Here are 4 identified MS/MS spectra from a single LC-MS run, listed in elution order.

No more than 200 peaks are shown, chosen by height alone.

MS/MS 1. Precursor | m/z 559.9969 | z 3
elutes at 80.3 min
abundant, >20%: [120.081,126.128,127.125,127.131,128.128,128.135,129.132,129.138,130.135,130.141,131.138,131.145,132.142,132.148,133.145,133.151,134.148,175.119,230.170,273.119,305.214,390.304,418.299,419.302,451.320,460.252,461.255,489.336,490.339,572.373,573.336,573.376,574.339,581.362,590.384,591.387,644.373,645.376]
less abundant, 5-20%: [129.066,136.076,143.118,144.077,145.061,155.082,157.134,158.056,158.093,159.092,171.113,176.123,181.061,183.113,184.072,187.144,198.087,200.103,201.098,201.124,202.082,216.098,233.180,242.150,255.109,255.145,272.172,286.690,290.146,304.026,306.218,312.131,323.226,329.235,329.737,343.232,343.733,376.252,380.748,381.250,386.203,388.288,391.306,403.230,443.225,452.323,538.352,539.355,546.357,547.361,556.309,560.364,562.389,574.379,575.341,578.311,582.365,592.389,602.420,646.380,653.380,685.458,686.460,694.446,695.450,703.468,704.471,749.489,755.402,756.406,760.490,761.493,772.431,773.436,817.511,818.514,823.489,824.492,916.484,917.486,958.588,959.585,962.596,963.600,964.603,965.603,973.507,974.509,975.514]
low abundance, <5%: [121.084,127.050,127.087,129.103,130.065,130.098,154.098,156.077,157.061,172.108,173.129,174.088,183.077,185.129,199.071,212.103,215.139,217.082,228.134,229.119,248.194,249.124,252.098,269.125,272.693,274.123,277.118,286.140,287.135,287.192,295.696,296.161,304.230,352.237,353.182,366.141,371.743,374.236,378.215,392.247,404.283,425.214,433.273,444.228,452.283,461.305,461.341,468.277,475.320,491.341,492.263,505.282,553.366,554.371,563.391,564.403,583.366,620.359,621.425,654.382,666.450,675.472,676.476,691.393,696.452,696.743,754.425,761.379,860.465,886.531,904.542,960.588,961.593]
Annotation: 175.119 y1 +R; 290.146 y2 +D; 403.230 y3 +L; 460.252 y4 +G; 573.336 y5 +L; 644.373 y6 +A; 772.431 y7 +Q; 916.484 y9 +GS; 973.507 y10 +G; 418.299 b1 +(tmtpro)-L; 489.336 b2 +A; 590.384 b3 +T; 703.468 b4 +L; 760.490 b5 +G; 817.511 b6 +G; 904.542 b7 +S; 158.093 y1-NH3; 273.119 y2-NH3; 386.203 y3-NH3; 443.225 y4-NH3; 556.309 y5-NH3; 754.425 y7-H2O; 755.402 y7-NH3; 572.373 b3-H2O; 685.458 b4-H2O; 886.531 b7-H2O; 390.304 a1; 461.341 a2; 562.389 a3; 675.472 a4; 127.050 int. GS-H2O; 143.118 int. LG-CO; 145.061 int. GS; 157.134 int. AL-CO; 171.113 int. LG; 172.108 int. QA-CO; 184.072 int. GGS-H2O; 185.129 int. AL; 187.144 int. TL-CO; 198.087 int. SQ-H2O; 200.103 int. QA; 201.124 int. LD-CO; 202.082 int. GGS; 215.139 int. TL; 216.098 int. SQ; 228.134 int. LGG; 229.119 int. LD; 242.150 int. ALG; 269.125 int. SQA-H2O; 286.140 int. GLD; 287.135 int. SQA; 305.214 tag ion; 126.128 reporter ion; 127.125 reporter ion; 127.131 reporter ion; 128.128 reporter ion; 128.135 reporter ion; 129.132 reporter ion; 129.138 reporter ion; 130.135 reporter ion; 130.141 reporter ion; 131.138 reporter ion; 131.145 reporter ion; 132.142 reporter ion; 132.148 reporter ion; 133.145 reporter ion; 133.151 reporter ion; 134.148 reporter ion; 176.123 y1 isotope; 274.123 y2-NH3 isotope; 306.218 tag ion isotope; 391.306 a1 isotope; 419.302 b1 isotope; 444.228 y4-NH3 isotope; 461.255 y4 isotope; 490.339 b2 isotope; 491.341 b2 2nd isotope; 563.391 a3 isotope; 573.376 b3-H2O isotope; 574.339 y5 isotope; 574.379 b3-H2O 2nd isotope; 575.341 y5 2nd isotope; 591.387 b3 isotope; 592.389 b3 2nd isotope; 645.376 y6 isotope; 646.380 y6 2nd isotope; 676.476 a4 isotope; 686.460 b4-H2O isotope; 704.471 b4 isotope; 756.406 y7-NH3 isotope; 761.493 b5 isotope; 773.436 y7 isotope; 818.514 b6 isotope; 917.486 y9 isotope; 974.509 y10 isotope; 975.514 y10 2nd isotope
ID: (tmtpro)-LATLGGSQALGLDR selected as M+2
Chance of being right: 99%
Could also be: none found
Modified residues: a TMTpro tag on the N-terminus; Elemental formula: C66[13C]7H127N19[15N]2O23; Calculated mass: 1674.9589 Da; Neutral mass: 1676.969 Da (M+2 peak)

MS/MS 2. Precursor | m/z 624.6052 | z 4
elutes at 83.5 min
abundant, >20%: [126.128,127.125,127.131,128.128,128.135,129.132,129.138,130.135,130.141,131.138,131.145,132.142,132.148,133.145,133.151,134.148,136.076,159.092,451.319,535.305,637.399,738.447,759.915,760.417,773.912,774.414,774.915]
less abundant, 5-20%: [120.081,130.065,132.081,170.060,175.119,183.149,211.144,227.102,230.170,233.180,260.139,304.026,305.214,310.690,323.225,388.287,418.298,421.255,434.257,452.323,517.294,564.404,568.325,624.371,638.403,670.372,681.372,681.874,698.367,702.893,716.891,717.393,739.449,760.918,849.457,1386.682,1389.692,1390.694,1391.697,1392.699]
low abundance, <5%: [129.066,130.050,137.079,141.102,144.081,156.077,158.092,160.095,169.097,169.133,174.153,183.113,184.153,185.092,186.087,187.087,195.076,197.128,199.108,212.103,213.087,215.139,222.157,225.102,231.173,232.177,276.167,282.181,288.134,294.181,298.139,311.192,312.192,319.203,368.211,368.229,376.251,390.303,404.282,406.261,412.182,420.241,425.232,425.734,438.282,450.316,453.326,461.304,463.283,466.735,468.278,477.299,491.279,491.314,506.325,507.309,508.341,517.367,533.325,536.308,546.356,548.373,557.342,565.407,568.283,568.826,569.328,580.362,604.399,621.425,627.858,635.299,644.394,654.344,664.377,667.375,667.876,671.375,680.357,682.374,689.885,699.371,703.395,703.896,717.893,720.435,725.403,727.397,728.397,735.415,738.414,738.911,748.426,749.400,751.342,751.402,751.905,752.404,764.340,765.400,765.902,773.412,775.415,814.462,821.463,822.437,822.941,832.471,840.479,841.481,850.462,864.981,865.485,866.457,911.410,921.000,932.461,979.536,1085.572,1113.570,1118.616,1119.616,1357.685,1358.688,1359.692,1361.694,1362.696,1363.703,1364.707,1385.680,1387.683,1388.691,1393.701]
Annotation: 451.319 y1 +K(tmtpro); 637.399 y2 +W; 319.203 y2^2; 738.447 y3 +T; 434.257 b1 +(tmtpro)-E; 535.305 b2 +T; 698.367 b3 +Y; 866.457 b5 +PA; 979.536 b6 +L; 568.325 b7^2 +R; 681.372 b9^2 +PE; 716.891 b10^2 +A; 773.912 b11^2 +N; 822.437 b12^2 +P; 310.690 y2-NH3^2; 720.435 y3-H2O; 517.294 b2-H2O; 680.357 b3-H2O; 1118.616 b7-NH3; 765.400 b11-NH3^2; 921.000 b14-NH3^2; 406.261 a1; 507.309 a2; 670.372 a3; 141.102 int. PA-CO; 158.092 int. AN-CO; 169.097 int. PA; 183.149 int. PL-CO; 186.087 int. AN; 197.128 int. LT-H2O; 199.108 int. PE-CO; 211.144 int. PL; 212.103 int. NP; 215.139 int. LT; 227.102 int. PE; 260.139 int. TW-CO; 282.181 int. PAL; 288.134 int. TW; 294.181 int. PLT-H2O; 298.139 int. PEA; 312.192 int. PLT; 412.182 int. PEAN; 438.282 int. PALR; 664.377 int. PALRPE; 136.076 imm. Y; 159.092 imm. W; 305.214 tag ion; 126.128 reporter ion; 127.125 reporter ion; 127.131 reporter ion; 128.128 reporter ion; 128.135 reporter ion; 129.132 reporter ion; 129.138 reporter ion; 130.135 reporter ion; 130.141 reporter ion; 131.138 reporter ion; 131.145 reporter ion; 132.142 reporter ion; 132.148 reporter ion; 133.145 reporter ion; 133.151 reporter ion; 134.148 reporter ion; 137.079 imm. Y isotope; 160.095 imm. W isotope; 184.153 int. PL-CO isotope; 311.192 y2-NH3^2 isotope; 452.323 y1 isotope; 453.326 y1 2nd isotope; 536.308 b2 isotope; 568.826 b7^2 isotope; 569.328 b7^2 2nd isotope; 638.403 y2 isotope; 671.375 a3 isotope; 681.874 b9^2 isotope; 682.374 b9^2 2nd isotope; 699.371 b3 isotope; 717.393 b10^2 isotope; 717.893 b10^2 2nd isotope; 739.449 y3 isotope; 765.902 b11-NH3^2 isotope; 774.414 b11^2 isotope; 774.915 b11^2 2nd isotope; 775.415 b11^2 3rd isotope; 822.941 b12^2 isotope; 1119.616 b7-NH3 isotope
ID: (tmtpro)-ETYPALRPEANPLTWK(tmtpro) selected as M+1
Chance of being right: 99%
Could also be: none found
Modified residues: a TMTpro tag on the N-terminus and a TMTpro tag on K16; Elemental formula: C103[13C]14H182N24[15N]4O31; Calculated mass: 2493.3877 Da; Neutral mass: 2494.392 Da (M+1 peak)

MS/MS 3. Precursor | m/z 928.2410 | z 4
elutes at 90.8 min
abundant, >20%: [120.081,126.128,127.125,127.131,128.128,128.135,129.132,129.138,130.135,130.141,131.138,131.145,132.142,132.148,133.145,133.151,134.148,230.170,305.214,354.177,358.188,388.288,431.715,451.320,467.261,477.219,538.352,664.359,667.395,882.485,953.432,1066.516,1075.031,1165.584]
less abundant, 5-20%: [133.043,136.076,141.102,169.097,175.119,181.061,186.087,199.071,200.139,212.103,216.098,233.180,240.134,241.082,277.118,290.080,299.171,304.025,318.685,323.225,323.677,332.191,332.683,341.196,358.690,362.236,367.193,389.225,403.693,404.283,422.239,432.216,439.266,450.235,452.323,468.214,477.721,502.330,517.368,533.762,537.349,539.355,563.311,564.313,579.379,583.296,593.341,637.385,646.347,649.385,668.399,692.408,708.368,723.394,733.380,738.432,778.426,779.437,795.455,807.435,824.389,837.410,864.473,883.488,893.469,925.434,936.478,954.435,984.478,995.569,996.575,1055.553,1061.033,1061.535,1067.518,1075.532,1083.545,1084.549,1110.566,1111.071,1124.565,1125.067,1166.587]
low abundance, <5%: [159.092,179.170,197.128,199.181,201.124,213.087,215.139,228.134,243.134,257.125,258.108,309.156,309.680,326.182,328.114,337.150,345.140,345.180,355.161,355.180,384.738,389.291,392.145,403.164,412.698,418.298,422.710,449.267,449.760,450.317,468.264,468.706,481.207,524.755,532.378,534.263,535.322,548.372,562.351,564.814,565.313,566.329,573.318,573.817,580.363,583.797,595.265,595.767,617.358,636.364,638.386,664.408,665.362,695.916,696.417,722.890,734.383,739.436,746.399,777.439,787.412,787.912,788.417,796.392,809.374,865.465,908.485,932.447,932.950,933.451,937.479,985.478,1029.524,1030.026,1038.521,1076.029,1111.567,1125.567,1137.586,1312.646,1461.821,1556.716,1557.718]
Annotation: 451.320 y1 +K(tmtpro); 538.352 y2 +S; 667.395 y3 +E; 795.455 y4 +Q; 882.485 y5 +S; 995.569 y6 +L; 1461.821 y11; 787.412 y22^4; 362.236 b1 +(tmtpro)-G; 449.267 b2 +S; 563.311 b3 +N; 664.359 b4 +T; 824.389 b5 +C(cam); 953.432 b6 +E; 1066.516 b7 +L; 1165.584 b8 +V; 1312.646 b9 +F; 1556.716 b11 +ED; 1075.031 b13^2 +C(cam)K(tmtpro); 1124.565 b14^2 +V; 649.385 y3-H2O; 777.439 y4-H2O; 778.426 y4-NH3; 389.225 y4-H2O^2; 864.473 y5-H2O; 865.465 y5-NH3; 646.347 b4-H2O; 636.364 a4; 796.392 a5; 925.434 a6; 1038.521 a7; 1137.586 a8; 141.102 int. PA-CO; 169.097 int. PA; 186.087 int. AN; 197.128 int. VP; 200.139 int. NI-CO; 201.124 int. LS; 215.139 int. EL-CO; 216.098 int. NT; 228.134 int. NI; 240.134 int. PAA; 243.134 int. EL; 257.125 int. AAN; 258.108 int. QE; 277.118 int. FE; 290.080 int. C(cam)E; 299.171 int. ANI; 345.140 int. SQE; 354.177 int. PAAN; 392.145 int. FED; 403.164 int. C(cam)EL; 467.261 int. PAANI; 532.378 int. K(tmtpro)V; 593.341 int. C(cam)K(tmtpro); 692.408 int. C(cam)K(tmtpro)V; 708.368 int. DC(cam)K(tmtpro); 807.435 int. DC(cam)K(tmtpro)V; 837.410 int. EDC(cam)K(tmtpro); 120.081 imm. F; 133.043 imm. C(cam); 305.214 tag ion; 126.128 reporter ion; 127.125 reporter ion; 127.131 reporter ion; 128.128 reporter ion; 128.135 reporter ion; 129.132 reporter ion; 129.138 reporter ion; 130.135 reporter ion; 130.141 reporter ion; 131.138 reporter ion; 131.145 reporter ion; 132.142 reporter ion; 132.148 reporter ion; 133.145 reporter ion; 133.151 reporter ion; 134.148 reporter ion; 355.180 int. PAAN isotope; 452.323 y1 isotope; 468.264 int. PAANI isotope; 539.355 y2 isotope; 564.313 b3 isotope; 565.313 b3 2nd isotope; 665.362 b4 isotope; 668.399 y3 isotope; 779.437 y4-NH3 isotope; 883.488 y5 isotope; 954.435 b6 isotope; 996.575 y6 isotope; 1067.518 b7 isotope; 1075.532 b13^2 isotope; 1076.029 b13^2 2nd isotope; 1125.067 b14^2 isotope; 1125.567 b14^2 2nd isotope; 1166.587 b8 isotope; 1557.718 b11 isotope
ID: (tmtpro)-GSNTC(cam)ELVFEDC(cam)K(tmtpro)VPAANILSQESK(tmtpro) selected as M+1
Chance of being right: 99%
Could also be: none found
Modified residues: a TMTpro tag on the N-terminus, carbamidomethylation on C5, carbamidomethylation on C12, a TMTpro tag on K13 and a TMTpro tag on K25; Elemental formula: C141[13C]21H265N35[15N]6O52S2; Calculated mass: 3707.9320 Da; Neutral mass: 3708.935 Da (M+1 peak)

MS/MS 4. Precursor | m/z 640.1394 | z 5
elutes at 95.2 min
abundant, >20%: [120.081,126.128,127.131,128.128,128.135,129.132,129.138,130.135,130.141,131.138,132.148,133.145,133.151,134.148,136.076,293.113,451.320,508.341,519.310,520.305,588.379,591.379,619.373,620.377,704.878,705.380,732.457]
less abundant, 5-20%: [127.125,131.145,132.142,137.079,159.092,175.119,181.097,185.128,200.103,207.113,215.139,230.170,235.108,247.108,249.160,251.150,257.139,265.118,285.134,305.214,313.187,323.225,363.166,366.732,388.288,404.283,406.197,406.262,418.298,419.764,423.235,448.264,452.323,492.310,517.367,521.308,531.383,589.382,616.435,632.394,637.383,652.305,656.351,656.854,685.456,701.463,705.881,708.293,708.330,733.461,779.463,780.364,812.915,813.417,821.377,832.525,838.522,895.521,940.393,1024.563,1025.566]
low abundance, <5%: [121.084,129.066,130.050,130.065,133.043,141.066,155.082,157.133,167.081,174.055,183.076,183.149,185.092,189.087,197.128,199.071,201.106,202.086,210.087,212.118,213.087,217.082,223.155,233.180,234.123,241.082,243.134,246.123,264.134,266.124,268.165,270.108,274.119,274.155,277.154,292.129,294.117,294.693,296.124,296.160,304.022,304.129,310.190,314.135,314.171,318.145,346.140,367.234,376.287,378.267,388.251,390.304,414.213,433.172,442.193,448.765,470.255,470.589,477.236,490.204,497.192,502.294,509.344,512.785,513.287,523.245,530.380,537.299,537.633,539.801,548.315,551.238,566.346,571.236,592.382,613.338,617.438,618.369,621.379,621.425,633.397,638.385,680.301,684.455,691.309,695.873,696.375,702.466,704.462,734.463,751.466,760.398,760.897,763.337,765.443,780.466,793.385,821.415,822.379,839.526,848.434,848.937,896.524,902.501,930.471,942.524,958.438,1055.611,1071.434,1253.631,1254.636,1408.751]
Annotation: 451.320 y1 +K(tmtpro); 588.379 y2 +H; 294.693 y2^2; 701.463 y3 +L; 838.522 y4 +H; 419.764 y4^2; 548.315 y6^2 +QE; 656.351 y8^2 +SE; 1408.751 y9 +P; 704.878 y9^2; 470.255 y9^3; 812.915 y11^2 +SE; 848.434 y12^2 +A; 930.471 y21^3; 406.262 b1 +(tmtpro)-T; 520.305 b2 +N; 619.373 b3 +V; 732.457 b4 +L; 895.521 b5 +Y; 1024.563 b6 +E; 539.801 y6-NH3^2; 695.873 y9-H2O^2; 760.398 y10-H2O^2; 502.294 b2-H2O; 378.267 a1; 492.310 a2; 591.379 a3; 704.462 a4; 157.133 int. LA-CO; 167.081 int. PS-H2O; 185.092 int. PS; 185.128 int. LA; 189.087 int. SE-CO; 199.071 int. SE-H2O; 200.103 int. AQ; 207.113 int. YA-CO; 215.139 int. EL-CO; 217.082 int. SE; 223.155 int. HL-CO; 235.108 int. YA; 243.134 int. EL; 249.160 int. LY-CO; 251.150 int. HL; 264.134 int. QY-CO; 265.118 int. YE-CO; 277.154 int. LY; 292.129 int. QY; 293.113 int. YE; 296.124 int. SEP-H2O; 296.160 int. ELA-H2O; 313.187 int. LAQ; 314.135 int. SEP; 314.171 int. ELA; 363.166 int. AQY; 406.197 int. LYE; 442.193 int. PSEQ; 477.236 int. YELA; 571.236 int. PSEQE; 708.293 int. PSEQEH; 136.076 imm. Y; 305.214 tag ion; 126.128 reporter ion; 127.125 reporter ion; 127.131 reporter ion; 128.128 reporter ion; 128.135 reporter ion; 129.132 reporter ion; 129.138 reporter ion; 130.135 reporter ion; 130.141 reporter ion; 131.138 reporter ion; 131.145 reporter ion; 132.142 reporter ion; 132.148 reporter ion; 133.145 reporter ion; 133.151 reporter ion; 134.148 reporter ion; 137.079 imm. Y isotope; 201.106 int. AQ isotope; 266.124 int. YE-CO isotope; 294.117 int. YE isotope; 452.323 y1 isotope; 470.589 y9^3 isotope; 521.308 b2 isotope; 589.382 y2 isotope; 592.382 a3 isotope; 620.377 b3 isotope; 621.379 b3 2nd isotope; 656.854 y8^2 isotope; 696.375 y9-H2O^2 isotope; 702.466 y3 isotope; 705.380 y9^2 isotope; 705.881 y9^2 2nd isotope; 733.461 b4 isotope; 734.463 b4 2nd isotope; 760.897 y10-H2O^2 isotope; 813.417 y11^2 isotope; 839.526 y4 isotope; 848.937 y12^2 isotope; 896.524 b5 isotope; 1025.566 b6 isotope
ID: (tmtpro)-TNVLYELAQYASEPSEQEHLHK(tmtpro) selected as M+2
Chance of being right: 99%
Could also be: none found
Modified residues: a TMTpro tag on the N-terminus and a TMTpro tag on K22; Elemental formula: C130[13C]14H222N32[15N]4O45; Calculated mass: 3193.6541 Da; Neutral mass: 3195.661 Da (M+2 peak)

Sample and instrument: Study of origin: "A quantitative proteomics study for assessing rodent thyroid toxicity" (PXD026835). The biological material was derived from Rattus norvegicus. Digestion: trypsin. Acquisition details: instrument Q Exactive HF, fragmentation HCD.